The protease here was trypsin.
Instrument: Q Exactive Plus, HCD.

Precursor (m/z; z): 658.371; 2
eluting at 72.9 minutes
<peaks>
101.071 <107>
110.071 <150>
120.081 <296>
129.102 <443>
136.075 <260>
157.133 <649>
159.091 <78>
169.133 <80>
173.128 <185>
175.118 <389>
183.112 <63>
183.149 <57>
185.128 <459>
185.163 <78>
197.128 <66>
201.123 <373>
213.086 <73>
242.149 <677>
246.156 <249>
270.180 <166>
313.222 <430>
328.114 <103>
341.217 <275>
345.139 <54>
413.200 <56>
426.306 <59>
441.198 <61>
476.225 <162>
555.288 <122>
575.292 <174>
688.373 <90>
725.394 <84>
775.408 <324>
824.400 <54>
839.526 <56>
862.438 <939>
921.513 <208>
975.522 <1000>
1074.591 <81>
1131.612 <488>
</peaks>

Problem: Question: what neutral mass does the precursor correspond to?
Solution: 1314.727 Da, calculated as (m/z − 1.00728) × 2.

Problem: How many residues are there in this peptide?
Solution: The peptide is 12 residues long.

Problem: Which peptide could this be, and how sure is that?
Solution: AIGVLSSLVWDR
Confidence: near certain

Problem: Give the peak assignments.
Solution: [(157.133, "a2"), (159.091, "immonium W"), (173.128, "LS-CO internal"), (175.118, "y1"), (183.112, "LS-H2O internal"), (185.128, "b2"), (201.123, "LS internal"), (242.149, "b3"), (270.180, "IGV internal"), (313.222, "a4"), (341.217, "b4"), (476.225, "y3"), (575.292, "y4"), (688.373, "y5"), (775.408, "y6"), (862.438, "y7"), (975.522, "y8"), (1074.591, "y9"), (1131.612, "y10")]